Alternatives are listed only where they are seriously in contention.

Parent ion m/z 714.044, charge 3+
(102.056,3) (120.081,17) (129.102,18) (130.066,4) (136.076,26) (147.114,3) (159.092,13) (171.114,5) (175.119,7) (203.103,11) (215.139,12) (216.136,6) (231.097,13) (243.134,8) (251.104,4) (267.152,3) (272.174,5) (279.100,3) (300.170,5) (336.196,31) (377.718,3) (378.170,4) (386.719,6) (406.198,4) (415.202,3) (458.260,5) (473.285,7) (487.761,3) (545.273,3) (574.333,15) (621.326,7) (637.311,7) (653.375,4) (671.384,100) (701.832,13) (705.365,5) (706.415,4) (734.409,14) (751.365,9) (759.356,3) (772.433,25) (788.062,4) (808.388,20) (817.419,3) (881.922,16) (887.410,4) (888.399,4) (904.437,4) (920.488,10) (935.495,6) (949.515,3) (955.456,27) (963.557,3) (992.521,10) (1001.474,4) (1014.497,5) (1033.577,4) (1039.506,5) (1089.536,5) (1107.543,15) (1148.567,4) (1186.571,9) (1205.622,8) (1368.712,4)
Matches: {"SKLEYIWLDGYTPTANLR": "99%"}
Elemental formula: C99H150N24O29 | Explained intensity: 60% | Cleavages seen: 13 of 17 | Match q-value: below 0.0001 | Observed mass: 2139.110 Da | Residues the ladder does not order: S1-K2, L3-E4, A15-L17
Matched peaks: 175.119 (y1), 473.285 (y4), 574.333 (y5), 671.384 (y6), 336.196 (y6(2+)), 772.433 (y7), 386.719 (y7(2+)), 935.495 (y8), 992.521 (y9), 1107.543 (y10), 216.136 (b2), 458.260 (b4), 621.326 (b5), 734.409 (b6), 920.488 (b7), 1033.577 (b8), 1205.622 (b10), 653.375 (y6-18), 377.718 (y7-18(2+)), 487.761 (y9-18(2+)), 1089.536 (y10-18), 545.273 (y10-18(2+)), 706.415 (a6), 215.139 (internal-LE-28), 243.134 (internal-LE), 272.174 (internal-IW-28), 300.170 (internal-IW), 406.198 (internal-LEY), 102.056 (immonium E), 136.076 (immonium Y), 159.092 (immonium W)

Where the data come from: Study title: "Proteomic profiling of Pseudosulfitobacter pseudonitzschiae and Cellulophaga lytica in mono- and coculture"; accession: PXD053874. Organisms in this study: Cellulophaga lytica and Pseudosulfitobacter pseudonitzschiae. Recorded for this sample: material: cells from agar colonies; medium: RMAR agar (1.2% agar). Protease used: trypsin. Tandem mass spectra were obtained on Orbitrap Exploris 480 by means of HCD fragmentation.